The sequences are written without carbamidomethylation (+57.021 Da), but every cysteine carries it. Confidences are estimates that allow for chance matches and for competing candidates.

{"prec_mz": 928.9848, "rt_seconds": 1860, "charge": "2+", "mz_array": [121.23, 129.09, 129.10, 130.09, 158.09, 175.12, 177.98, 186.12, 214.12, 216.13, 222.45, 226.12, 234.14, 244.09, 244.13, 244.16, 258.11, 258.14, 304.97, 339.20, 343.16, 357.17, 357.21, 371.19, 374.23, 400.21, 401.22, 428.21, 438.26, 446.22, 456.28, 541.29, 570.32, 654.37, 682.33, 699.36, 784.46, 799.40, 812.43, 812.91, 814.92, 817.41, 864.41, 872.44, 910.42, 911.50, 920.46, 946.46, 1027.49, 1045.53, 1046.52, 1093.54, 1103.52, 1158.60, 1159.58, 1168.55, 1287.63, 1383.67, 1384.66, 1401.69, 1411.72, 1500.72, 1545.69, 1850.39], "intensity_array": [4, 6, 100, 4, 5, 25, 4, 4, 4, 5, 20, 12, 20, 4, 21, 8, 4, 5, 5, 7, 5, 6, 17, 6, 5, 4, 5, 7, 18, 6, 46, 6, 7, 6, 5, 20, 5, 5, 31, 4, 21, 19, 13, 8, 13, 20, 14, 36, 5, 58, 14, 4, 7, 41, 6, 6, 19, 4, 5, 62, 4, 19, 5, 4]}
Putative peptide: IDKVNEIVETNRPDSK
Posterior probability: 99%
Competing matches: none found
Chemical formula: C78H133N23O29
Calculated monoisotopic mass: 1855.9640 Da
Intensity explained: 76%
Cleavages seen: 11 of 15
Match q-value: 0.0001
Source protein: 26S proteasome non-ATPase regulatory subunit 6 (Psmd6, Q99JI4)
Measured neutral mass: 1855.955 Da
Fragment assignments: 129.10 y(1)-H2O, 130.09 y(1)-NH3, 186.12 VN-CO internal, 214.12 VN internal, 216.13 y(2)-H2O, 234.14 y(2), 244.09 NE internal, 244.13 DK internal, 339.20 b(3)-H2O, 343.16 VNE internal, 357.21 b(3), 428.21 y(4)-H2O, 438.26 b(4)-H2O, 446.22 y(4), 456.28 b(4), 570.32 b(5), 682.33 b(6)-NH3, 699.36 b(6), 799.40 y(7)-H2O, 812.43 b(14)++, 814.92 y(14)++, 817.41 y(7), 872.44 y(15)++, 911.50 b(8), 920.46 p-NH3++, 946.46 y(8), 1027.49 y(9)-H2O, 1045.53 y(9), 1158.60 y(10), 1287.63 y(11), 1383.67 y(12)-H2O, 1384.66 y(12)-NH3, 1401.69 y(12), 1411.72 b(12), 1500.72 y(13)

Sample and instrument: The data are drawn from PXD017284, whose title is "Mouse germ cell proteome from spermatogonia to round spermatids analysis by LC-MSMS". Origin (species): Mus musculus. Recorded for this sample: material: male germ cells; fraction: fraction 1. Proteolysis: trypsin. The instrument in this experiment was Q Exactive HF; ions were fragmented by HCD.